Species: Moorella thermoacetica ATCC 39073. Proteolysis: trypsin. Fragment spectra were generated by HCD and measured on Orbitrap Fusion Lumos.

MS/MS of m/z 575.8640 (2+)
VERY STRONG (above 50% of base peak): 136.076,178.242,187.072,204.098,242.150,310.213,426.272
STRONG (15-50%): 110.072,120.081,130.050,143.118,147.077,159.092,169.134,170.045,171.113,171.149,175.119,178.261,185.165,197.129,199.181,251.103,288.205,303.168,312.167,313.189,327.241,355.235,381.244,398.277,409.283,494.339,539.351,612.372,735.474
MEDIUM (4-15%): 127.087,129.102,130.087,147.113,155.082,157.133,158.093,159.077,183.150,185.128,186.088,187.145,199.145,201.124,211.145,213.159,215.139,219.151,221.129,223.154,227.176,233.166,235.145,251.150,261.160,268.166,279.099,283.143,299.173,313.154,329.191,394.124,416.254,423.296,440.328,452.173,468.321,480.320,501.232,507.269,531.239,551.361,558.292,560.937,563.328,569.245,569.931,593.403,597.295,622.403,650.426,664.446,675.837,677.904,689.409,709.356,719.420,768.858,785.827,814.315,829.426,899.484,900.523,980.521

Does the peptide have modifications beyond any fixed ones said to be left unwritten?
Nope.

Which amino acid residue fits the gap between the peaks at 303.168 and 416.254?
With a residue mass of 113.084, leucine or isoleucine (L/I) matches the gap of 113.086.

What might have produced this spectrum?
1. IGAILAPVIVGQ	near certain

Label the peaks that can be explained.
y_1-17 (130.050); a_2 (143.118); y_1 (147.077); b_2 (171.113); y_2-18 (186.088); y_2-17 (187.072); y_2 (204.098); b_3 (242.150); internal APV (268.166); y_3 (303.168); internal PVI (310.213); a_4 (327.241); b_4 (355.235); internal PVIV (409.283); y_4 (416.254); b_5 (468.321); b_6 (539.351); y_6 (612.372); b_8 (735.474)